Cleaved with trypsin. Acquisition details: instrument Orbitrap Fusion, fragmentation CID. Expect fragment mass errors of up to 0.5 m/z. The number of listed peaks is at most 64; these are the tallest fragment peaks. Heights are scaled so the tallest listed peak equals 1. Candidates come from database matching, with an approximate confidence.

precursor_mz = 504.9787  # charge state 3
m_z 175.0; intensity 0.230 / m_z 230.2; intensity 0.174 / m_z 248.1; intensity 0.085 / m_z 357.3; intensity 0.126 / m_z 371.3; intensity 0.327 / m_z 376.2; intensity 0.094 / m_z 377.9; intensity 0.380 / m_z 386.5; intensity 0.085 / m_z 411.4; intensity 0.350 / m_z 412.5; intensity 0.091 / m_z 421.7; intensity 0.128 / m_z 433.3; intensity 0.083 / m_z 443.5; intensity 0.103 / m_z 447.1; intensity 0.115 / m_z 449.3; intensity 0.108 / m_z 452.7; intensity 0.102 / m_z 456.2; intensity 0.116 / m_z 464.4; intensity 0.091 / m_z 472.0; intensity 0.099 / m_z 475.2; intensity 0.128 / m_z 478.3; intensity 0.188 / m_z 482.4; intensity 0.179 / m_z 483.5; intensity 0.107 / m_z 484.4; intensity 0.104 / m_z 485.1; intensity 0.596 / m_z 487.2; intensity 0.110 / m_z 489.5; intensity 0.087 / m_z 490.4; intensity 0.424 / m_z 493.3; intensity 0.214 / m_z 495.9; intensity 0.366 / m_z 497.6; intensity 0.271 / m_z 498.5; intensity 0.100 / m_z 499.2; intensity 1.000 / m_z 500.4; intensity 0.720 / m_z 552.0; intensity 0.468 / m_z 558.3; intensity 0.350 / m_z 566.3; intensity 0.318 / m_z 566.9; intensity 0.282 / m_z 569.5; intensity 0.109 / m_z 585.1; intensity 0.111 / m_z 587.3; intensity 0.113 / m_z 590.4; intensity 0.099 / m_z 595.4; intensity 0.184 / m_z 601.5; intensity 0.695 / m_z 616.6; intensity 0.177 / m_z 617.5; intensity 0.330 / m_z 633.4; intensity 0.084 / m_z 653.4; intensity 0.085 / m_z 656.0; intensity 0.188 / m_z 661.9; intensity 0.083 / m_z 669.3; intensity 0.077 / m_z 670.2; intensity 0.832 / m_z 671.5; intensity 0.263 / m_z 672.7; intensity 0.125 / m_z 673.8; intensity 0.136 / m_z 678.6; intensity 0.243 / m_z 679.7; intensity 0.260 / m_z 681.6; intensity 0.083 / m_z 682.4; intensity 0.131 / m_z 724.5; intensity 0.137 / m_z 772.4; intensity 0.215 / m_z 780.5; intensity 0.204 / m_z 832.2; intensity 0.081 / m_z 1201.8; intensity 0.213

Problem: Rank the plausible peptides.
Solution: [+229.1629]-RLLETLFVHR
Chance of being right: 0.99

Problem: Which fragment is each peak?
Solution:
y1: 175.0
y3: 411.4
y4: 558.3
y5: 671.5
y6: 772.4
b4²⁺: 371.3
b5²⁺: 421.7
b6²⁺: 478.3
b7²⁺: 552.0
b8: 1201.8
b8²⁺: 601.5
b9²⁺: 670.2
y6-H2O²⁺: 377.9
b2-NH3: 482.4
b3-NH3: 595.4
b4-NH3: 724.5
precursor-H2O³⁺: 499.2
y3+i: 412.5